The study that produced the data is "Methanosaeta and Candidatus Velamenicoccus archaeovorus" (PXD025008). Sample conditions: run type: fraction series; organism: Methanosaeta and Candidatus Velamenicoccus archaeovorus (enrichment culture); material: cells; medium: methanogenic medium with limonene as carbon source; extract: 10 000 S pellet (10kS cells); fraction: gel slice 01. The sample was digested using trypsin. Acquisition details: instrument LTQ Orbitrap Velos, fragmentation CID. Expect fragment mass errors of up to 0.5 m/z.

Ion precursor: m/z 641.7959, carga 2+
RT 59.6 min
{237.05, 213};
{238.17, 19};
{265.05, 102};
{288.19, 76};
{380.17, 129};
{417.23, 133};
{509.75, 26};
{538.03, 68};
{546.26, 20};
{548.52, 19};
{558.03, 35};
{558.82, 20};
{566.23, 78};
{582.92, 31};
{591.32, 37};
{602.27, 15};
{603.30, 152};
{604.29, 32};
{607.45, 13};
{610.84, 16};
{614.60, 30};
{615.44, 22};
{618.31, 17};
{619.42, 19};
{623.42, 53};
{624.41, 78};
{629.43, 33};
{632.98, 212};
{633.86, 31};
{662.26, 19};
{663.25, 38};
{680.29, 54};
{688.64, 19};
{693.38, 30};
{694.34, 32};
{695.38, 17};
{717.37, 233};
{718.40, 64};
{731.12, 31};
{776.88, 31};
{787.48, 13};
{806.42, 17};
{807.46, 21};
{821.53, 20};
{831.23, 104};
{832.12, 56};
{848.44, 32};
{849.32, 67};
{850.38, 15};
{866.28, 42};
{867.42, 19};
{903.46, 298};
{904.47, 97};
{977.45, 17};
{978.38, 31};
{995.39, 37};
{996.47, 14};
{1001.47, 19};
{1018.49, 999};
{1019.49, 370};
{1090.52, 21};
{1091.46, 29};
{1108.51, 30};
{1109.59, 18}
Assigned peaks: y2 +LR at 288.19, y3 +E at 417.23, y4 +W at 603.30, y5 +N at 717.37, y6 +W at 903.46, y7 +D at 1018.49, y7(2+) at 509.75, y8(2+) +Y at 591.32, b2 +TY at 265.05, b3 +D at 380.17, b4 +W at 566.23, b5 +N at 680.29, b6 +W at 866.28, b7 +E at 995.39, b8 +L at 1108.51, b5-18 at 662.26, b5-17 at 663.25, b6-18 at 848.44, b6-17 at 849.32, b7-17 at 978.38, b8-18 at 1090.52, b8-17 at 1091.46, a2 at 237.05, precursor-18(2+) at 632.98, y4+i at 604.29, y5+i at 718.40, b6-17+i at 850.38, b6+i at 867.42, y6+i at 904.47, b7+i at 996.47, y7+i at 1019.49, b8+i at 1109.59
Match: TYDWNWELR [firm]
PTMs: none | Molecular formula: C60H79N15O17 | Precursor mass error: -0.5 ppm | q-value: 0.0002 | Measured neutral mass: 1281.577 Da